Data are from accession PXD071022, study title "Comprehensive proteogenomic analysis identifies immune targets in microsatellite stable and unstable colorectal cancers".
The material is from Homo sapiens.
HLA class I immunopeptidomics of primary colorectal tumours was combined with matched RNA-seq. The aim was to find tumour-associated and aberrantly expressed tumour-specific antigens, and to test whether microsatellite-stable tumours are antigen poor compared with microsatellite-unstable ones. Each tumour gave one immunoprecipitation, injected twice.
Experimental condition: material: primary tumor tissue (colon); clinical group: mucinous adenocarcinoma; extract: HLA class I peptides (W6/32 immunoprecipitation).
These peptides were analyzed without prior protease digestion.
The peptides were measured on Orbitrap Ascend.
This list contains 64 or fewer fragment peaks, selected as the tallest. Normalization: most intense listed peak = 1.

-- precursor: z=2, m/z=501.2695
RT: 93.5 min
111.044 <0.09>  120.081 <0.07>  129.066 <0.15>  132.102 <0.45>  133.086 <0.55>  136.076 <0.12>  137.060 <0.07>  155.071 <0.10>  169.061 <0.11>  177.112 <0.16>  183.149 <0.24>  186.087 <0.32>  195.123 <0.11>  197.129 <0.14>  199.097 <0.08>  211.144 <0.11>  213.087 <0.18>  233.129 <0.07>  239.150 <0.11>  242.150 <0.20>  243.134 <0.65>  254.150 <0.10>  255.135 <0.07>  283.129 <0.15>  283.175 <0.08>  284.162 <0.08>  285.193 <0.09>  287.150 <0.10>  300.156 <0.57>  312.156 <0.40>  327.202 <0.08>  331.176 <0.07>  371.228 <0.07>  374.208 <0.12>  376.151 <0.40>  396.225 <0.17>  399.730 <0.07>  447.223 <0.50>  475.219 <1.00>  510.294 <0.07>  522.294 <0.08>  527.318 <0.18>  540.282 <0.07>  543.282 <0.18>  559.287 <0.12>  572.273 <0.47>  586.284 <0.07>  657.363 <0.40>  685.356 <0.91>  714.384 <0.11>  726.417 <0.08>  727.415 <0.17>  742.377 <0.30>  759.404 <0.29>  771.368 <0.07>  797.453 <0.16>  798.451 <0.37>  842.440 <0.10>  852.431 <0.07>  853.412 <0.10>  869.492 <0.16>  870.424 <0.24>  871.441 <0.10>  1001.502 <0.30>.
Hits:
#1 YPDVPIGQL (95%)
Monoisotopic mass: 1000.5229 Da | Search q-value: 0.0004 | Species: Homo sapiens
Peak identities:
111.044 <0.09>[unknown]  120.081 <0.07>[unknown]  129.066 <0.15>[unknown]  132.102 <0.45>[y1]  133.086 <0.55>[unknown]  136.076 <0.12>[Imm-Y]  137.060 <0.07>[unknown]  155.071 <0.10>[unknown]  169.061 <0.11>[unknown]  177.112 <0.16>[unknown]  183.149 <0.24>[int. PI-CO]  186.087 <0.32>[int. GQ]  195.123 <0.11>[unknown]  197.129 <0.14>[int. VP]  199.097 <0.08>[unknown]  211.144 <0.11>[int. PI]  213.087 <0.18>[int. PD]  233.129 <0.07>[a2]  239.150 <0.11>[unknown]  242.150 <0.20>[y2-H2O]  243.134 <0.65>[y2-NH3]  254.150 <0.10>[unknown]  255.135 <0.07>[unknown]  283.129 <0.15>[unknown]  283.175 <0.08>[unknown]  284.162 <0.08>[unknown]  285.193 <0.09>[unknown]  287.150 <0.10>[unknown]  300.156 <0.57>[y3-NH3]  312.156 <0.40>[int. PDV]  327.202 <0.08>[unknown]  331.176 <0.07>[unknown]  371.228 <0.07>[unknown]  374.208 <0.12>[unknown]  376.151 <0.40>[b3]  396.225 <0.17>[int. PIGQ]  399.730 <0.07>[unknown]  447.223 <0.50>[a4]  475.219 <1.00>[b4]  510.294 <0.07>[y5-NH3]  522.294 <0.08>[int. PDVPI]  527.318 <0.18>[y5]  540.282 <0.07>[unknown]  543.282 <0.18>[unknown]  559.287 <0.12>[unknown]  572.273 <0.47>[b5]  586.284 <0.07>[unknown]  657.363 <0.40>[a6]  685.356 <0.91>[b6]  714.384 <0.11>[a7]  726.417 <0.08>[unknown]  727.415 <0.17>[unknown]  742.377 <0.30>[b7]  759.404 <0.29>[unknown]  771.368 <0.07>[unknown]  797.453 <0.16>[unknown]  798.451 <0.37>[unknown]  842.440 <0.10>[unknown]  852.431 <0.07>[b8-H2O]  853.412 <0.10>[b8-NH3]  869.492 <0.16>[unknown]  870.424 <0.24>[unknown]  871.441 <0.10>[unknown]  1001.502 <0.30>[unknown].